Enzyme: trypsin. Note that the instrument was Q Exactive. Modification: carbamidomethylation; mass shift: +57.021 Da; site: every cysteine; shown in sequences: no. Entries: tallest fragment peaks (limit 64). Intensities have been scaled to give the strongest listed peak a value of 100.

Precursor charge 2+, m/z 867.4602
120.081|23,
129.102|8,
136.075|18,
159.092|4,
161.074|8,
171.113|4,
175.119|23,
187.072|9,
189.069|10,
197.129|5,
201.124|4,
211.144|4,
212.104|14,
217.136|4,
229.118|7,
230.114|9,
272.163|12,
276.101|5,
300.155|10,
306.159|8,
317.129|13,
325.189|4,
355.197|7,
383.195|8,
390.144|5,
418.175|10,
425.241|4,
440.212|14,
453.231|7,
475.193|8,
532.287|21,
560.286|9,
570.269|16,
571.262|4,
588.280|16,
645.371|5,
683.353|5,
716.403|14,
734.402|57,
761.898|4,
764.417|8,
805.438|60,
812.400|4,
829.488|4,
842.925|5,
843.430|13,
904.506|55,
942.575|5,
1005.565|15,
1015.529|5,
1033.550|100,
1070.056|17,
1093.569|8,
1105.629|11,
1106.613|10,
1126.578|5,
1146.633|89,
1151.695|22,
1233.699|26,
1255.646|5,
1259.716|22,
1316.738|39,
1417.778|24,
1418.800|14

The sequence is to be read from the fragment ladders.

The precursor is at m/z 867.4602, its charge is 2+, and its neutral mass is 1732.906 Da.

The y series is read from the C-terminus and starts from water plus a proton (19.018):
y1 175.119: +156.101 = R
y2 306.159: +131.040 = M
y3 453.231: +147.072 = F
y 734.402: +281.171 = a stretch of undetermined residues
y 805.438: +71.036 = A
y 904.506: +99.068 = V
y 1033.550: +129.044 = E
y 1146.633: +113.083 = L/I
y 1259.716: +113.083 = L/I
y 1316.738: +57.022 = G
y 1417.778: +101.040 = T
From: last y ion; to: whole peptide (MH+); difference: 316.14 = tentatively C(+57.02) + R, order unknown

b series, N-terminal end first, starting from the mass of a proton (1.007):
b2 189.069: +188.062 = tentatively G + M, or S + T, order unknown
b3 317.129: +128.060 = Q
b4 418.175: +101.046 = T
b5 475.193: +57.018 = G
b6 588.280: +113.087 = L/I

Reading, N- to C-terminus: <188.062>QTGLLEVA<281.171>FMR (unresolved stretches are given as masses). Mass does not tell L from I, so L stands for either.

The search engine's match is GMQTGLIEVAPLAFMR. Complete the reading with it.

- GM: calculated 188.062, observed 188.062
- PLA: calculated 281.174, observed 281.171
Peptide mass: 1732.900 Da (calculated).

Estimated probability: 0.99
Fragment ions: 1033.550 (y9); 1146.633 (y10); 805.438 (y7); 734.402 (y6); 904.506 (y8); 1316.738 (y12); 1417.778 (y13); 175.119 (y1); 120.081 (Imm-F); 1259.716 (y11); 570.269 (b6-H2O); 588.280 (b6); 212.104 (internal QT-H2O); 317.129 (b3); 272.163 (internal TGL); 300.155 (internal EVA); 189.069 (b2); 418.175 (b4); 230.114 (internal QT); 560.286 (a6); 306.159 (y2); 161.074 (a2); 764.417 (y14-H2O++); 475.193 (b5); 229.118 (internal EV); 453.231 (y3); 1015.529 (y9-H2O); 683.353 (b7-H2O); 812.400 (b8-H2O); 211.144 (internal PL); 171.113 (internal GL); 201.124 (internal EV-CO)